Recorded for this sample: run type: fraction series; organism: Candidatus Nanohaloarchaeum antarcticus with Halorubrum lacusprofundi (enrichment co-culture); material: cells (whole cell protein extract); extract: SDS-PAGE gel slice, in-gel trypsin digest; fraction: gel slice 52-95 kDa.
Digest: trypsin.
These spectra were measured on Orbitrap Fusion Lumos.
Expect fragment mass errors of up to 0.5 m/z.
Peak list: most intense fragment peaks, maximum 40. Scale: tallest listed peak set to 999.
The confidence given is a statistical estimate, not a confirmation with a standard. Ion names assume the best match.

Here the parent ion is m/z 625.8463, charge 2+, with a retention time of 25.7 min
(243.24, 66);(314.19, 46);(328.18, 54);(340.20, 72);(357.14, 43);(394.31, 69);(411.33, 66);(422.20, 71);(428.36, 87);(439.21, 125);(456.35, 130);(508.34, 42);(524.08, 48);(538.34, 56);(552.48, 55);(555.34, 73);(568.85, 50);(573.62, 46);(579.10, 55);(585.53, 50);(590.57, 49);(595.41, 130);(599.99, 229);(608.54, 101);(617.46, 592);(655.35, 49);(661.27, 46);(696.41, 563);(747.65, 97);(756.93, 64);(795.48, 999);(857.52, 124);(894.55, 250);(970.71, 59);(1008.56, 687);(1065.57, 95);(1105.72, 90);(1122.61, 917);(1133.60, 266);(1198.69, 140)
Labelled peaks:
  508.34 y4
  595.41 y5 +S
  696.41 y6 +T
  795.48 y7 +V
  894.55 y8 +V
  1008.56 y9 +N
  1122.61 y10 +N
  243.24 b2 +KN
  357.14 b3 +N
  456.35 b4 +V
  555.34 b5 +V
  340.20 b3-NH3
  439.21 b4-NH3
  538.34 b5-NH3
  428.36 a4
Peptide: KNNVVTSIYGR
Conf.: 99%
Alternative assignments: -
Formula: C54H91N17O17 | Monoisotopic mass: 1249.6779 Da | Bonds covered: 7 of 10 | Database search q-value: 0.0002